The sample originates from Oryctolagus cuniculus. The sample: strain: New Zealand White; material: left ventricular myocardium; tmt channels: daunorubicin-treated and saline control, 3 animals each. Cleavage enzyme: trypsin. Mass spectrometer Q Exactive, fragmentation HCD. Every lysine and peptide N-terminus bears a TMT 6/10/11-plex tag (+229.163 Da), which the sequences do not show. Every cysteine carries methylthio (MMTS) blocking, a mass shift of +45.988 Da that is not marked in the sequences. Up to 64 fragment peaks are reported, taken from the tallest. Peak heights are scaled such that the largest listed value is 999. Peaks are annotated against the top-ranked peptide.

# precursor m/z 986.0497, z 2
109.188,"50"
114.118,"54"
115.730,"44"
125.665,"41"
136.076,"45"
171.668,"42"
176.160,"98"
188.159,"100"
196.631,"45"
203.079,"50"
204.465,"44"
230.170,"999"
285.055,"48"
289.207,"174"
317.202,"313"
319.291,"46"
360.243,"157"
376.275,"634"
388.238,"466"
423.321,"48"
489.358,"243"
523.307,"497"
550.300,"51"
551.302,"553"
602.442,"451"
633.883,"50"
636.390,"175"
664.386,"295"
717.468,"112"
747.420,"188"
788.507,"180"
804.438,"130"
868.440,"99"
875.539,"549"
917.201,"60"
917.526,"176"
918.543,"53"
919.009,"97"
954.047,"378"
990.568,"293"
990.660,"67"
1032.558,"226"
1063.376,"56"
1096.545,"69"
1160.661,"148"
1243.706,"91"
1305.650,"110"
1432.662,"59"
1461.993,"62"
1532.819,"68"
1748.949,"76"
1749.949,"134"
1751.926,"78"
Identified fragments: 376.275 is y1 | 489.358 is y2 | 602.442 is y3 | 717.468 is y4 | 788.507 is y5 | 875.539 is y6 | 990.568 is y7 | 1160.661 is y9 | 317.202 is b1 | 388.238 is b2 | 551.302 is b3 | 664.386 is b4 | 868.440 is b6 | 1096.545 is b8 | 1243.706 is y10-CH4SO | 747.420 is b5-CH4SO | 917.526 is b7-CH4SO | 1032.558 is b8-CH4SO | 1305.650 is b11-CH4SO | 289.207 is a1 | 360.243 is a2 | 523.307 is a3 | 636.390 is a4 | 954.047 is precursor-CH4SO^2 | 136.076 is immonium Y | 230.170 is cleaved tag
Ranking:
#1 SAYLM(+15.99)GLN(+0.98)SADLLK 99%
Precursor mass error: +2.5 ppm; Share of listed intensity explained: 81%; Cleavages seen: 13 of 13; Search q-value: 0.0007; Residues the ladder does not order: none